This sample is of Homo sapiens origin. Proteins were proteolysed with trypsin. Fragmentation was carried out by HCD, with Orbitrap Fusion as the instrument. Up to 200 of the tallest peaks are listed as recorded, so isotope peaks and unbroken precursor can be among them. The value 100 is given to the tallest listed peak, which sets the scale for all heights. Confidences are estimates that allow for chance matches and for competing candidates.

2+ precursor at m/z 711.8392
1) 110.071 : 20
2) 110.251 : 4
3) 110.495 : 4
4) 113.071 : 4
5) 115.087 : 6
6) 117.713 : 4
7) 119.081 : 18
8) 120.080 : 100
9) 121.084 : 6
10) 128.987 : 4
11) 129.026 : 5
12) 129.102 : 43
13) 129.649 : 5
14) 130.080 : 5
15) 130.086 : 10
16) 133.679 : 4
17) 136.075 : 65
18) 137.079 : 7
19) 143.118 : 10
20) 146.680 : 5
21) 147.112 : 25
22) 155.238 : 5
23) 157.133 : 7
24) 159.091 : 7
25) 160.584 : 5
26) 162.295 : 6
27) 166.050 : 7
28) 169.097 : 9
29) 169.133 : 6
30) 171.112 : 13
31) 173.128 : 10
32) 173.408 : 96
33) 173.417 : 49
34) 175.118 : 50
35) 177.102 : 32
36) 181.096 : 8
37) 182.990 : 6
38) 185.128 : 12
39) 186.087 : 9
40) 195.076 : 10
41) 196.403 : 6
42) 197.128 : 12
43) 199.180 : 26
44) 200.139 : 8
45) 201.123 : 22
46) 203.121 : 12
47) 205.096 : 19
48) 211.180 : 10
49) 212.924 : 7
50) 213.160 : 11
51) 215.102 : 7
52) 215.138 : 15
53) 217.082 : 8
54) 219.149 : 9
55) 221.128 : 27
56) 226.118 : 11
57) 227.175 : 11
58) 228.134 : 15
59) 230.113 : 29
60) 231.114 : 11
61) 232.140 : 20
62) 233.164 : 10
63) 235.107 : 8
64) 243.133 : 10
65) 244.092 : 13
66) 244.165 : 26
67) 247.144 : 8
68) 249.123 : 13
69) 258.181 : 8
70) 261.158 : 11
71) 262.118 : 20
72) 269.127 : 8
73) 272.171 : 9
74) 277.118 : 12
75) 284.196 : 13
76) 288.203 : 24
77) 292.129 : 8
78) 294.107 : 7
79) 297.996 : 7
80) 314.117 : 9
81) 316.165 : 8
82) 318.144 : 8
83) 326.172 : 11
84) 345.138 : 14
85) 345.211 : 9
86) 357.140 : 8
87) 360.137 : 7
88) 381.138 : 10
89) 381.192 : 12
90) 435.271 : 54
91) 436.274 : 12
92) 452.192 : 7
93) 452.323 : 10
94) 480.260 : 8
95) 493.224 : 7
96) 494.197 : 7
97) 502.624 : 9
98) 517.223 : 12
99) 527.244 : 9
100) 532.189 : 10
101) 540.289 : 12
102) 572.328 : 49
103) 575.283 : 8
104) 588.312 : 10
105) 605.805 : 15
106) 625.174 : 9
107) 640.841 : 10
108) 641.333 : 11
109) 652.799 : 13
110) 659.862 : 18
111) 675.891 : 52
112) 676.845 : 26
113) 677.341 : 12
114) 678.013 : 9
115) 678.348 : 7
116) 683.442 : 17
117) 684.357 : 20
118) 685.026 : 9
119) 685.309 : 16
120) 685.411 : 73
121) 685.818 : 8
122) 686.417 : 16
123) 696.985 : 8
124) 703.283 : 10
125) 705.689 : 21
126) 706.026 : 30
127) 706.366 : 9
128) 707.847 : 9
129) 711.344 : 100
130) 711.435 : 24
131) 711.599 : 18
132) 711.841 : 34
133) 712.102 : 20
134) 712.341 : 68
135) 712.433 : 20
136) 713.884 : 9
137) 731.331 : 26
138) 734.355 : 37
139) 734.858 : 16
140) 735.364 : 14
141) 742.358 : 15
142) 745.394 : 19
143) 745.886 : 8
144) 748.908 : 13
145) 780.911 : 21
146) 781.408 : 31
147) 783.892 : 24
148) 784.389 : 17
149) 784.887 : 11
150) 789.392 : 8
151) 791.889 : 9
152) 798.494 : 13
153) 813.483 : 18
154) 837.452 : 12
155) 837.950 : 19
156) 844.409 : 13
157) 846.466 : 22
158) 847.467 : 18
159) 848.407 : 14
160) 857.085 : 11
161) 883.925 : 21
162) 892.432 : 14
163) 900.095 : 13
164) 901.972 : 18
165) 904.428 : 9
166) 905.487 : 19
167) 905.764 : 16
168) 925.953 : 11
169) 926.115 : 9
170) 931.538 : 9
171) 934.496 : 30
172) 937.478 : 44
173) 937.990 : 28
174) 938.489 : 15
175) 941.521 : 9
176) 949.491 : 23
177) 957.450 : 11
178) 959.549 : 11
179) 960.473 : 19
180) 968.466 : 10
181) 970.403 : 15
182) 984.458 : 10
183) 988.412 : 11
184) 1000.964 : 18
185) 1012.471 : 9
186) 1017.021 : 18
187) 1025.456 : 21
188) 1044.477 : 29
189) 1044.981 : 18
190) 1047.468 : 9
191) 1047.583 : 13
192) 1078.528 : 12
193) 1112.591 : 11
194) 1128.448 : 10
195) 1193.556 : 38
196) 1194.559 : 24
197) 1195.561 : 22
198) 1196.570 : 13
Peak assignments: 175.12 = y1; 288.20 = y2; 435.27 = y3; 572.33 = y4; 685.41 = y5; 798.49 = y6; 949.49 = y7; 1078.53 = y8; 1193.56 = y9; 230.11 = b2; 345.14 = b3; 625.17 = b5; 988.41 = b8; 652.80 = y10-NH3++; 970.40 = b8-H2O; 110.07 = imm(H); 120.08 = imm(F); 121.08 = imm(F) iso1; 231.11 = b2 iso1; 436.27 = y3 iso1; 686.42 = y5 iso1; 1194.56 = y9 iso1; 1195.56 = y9 iso2; 1196.57 = y9 iso3
Peptide call: TQDEC(+47.98)ILHFLR (fairly high, 90%)
Modified residues: trioxidation on C5; Share of listed intensity explained: 20%; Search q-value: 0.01; Measured neutral mass: 1421.664 Da